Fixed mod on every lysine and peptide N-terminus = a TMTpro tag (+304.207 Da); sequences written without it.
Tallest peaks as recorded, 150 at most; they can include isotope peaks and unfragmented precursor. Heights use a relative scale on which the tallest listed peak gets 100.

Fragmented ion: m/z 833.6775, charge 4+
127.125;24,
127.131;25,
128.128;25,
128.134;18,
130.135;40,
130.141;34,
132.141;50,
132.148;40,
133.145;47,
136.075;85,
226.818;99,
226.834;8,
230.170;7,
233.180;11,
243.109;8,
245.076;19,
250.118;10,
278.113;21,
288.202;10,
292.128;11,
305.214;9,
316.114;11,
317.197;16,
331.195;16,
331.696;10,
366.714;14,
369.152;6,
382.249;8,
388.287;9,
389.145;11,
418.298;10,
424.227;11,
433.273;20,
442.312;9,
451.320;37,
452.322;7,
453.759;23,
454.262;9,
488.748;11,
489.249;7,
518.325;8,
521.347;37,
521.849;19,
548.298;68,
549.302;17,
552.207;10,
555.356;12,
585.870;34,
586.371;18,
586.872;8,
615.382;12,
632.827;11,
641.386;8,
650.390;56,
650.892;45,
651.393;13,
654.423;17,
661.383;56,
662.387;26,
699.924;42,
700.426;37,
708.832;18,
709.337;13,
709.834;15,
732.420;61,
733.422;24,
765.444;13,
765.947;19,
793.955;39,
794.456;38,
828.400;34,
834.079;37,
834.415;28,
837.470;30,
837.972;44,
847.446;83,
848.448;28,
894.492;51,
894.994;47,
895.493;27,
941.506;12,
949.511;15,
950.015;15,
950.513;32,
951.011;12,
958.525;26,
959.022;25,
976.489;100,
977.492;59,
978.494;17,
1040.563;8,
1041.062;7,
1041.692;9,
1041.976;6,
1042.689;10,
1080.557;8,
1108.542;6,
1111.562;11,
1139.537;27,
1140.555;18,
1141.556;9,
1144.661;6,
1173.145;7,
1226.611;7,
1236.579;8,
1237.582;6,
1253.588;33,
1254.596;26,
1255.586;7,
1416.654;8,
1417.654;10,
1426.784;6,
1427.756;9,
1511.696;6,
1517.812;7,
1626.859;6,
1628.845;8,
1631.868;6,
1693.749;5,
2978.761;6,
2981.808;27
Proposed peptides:
1. QDIADEYNYQNSGMVEEGTKK: 0.99
Precursor mass error: -1.5 ppm | Matched intensity: 72% | Bonds covered: 18 of 20 | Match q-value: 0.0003 | Neutral mass: 3330.681 Da
Fragment annotation: 127.125 tag reporter, 127.131 tag reporter, 128.128 tag reporter, 128.134 tag reporter, 130.135 tag reporter, 130.141 tag reporter, 132.141 tag reporter, 132.148 tag reporter, 133.145 tag reporter, 136.075 Imm-Y, 243.109 int(QN), 245.076 int(DE), 250.118 int(YN-28), 278.113 int(YN), 292.128 int(YQ), 305.214 intact tag, 316.114 int(ADE), 433.273 b1, 442.312 y2^2+, 451.320 y1, 452.322 y1 iso1, 521.347 y4^2+, 521.849 y4^2+ iso1, 548.298 b2, 549.302 b2 iso1, 585.870 y5^2+, 586.371 y5^2+ iso1, 586.872 y5^2+ iso2, 641.386 y6-18^2+, 650.390 y6^2+, 650.892 y6^2+ iso1, 651.393 y6^2+ iso2, 661.383 b3, 662.387 b3 iso1, 699.924 y7^2+, 700.426 y7^2+ iso1, 732.420 b4, 733.422 b4 iso1, 765.444 y8^2+, 765.947 y8^2+ iso1, 793.955 y9^2+, 794.456 y9^2+ iso1, 837.470 y10^2+, 837.972 y10^2+ iso1, 847.446 b5, 848.448 b5 iso1, 894.492 y11^2+, 894.994 y11^2+ iso1, 895.493 y11^2+ iso2, 949.511 y12-18^2+, 950.015 y12-18^2+ iso1, 950.513 y12-18^2+ iso2, 951.011 y12-18^2+ iso3, 958.525 y12^2+, 959.022 y12^2+ iso1, 976.489 b6, 977.492 b6 iso1, 978.494 b6 iso2, 1041.692 y4, 1042.689 y4 iso1, 1236.579 b8-17, 1237.582 b8-17 iso1, 1253.588 b8, 1254.596 b8 iso1, 1416.654 b9, 1417.654 b9 iso1

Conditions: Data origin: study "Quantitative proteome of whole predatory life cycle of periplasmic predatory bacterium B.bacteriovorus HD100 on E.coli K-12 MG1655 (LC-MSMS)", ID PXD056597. The biological material was derived from Bdellovibrio bacteriovorus HD100. The sample: strain: HD100 and K-12 MG1655; material: cell pellet; genotype: wild type; medium: Ca/HEPES buffer. Proteolysis: trypsin. For these measurements the instrument was Orbitrap Fusion Lumos.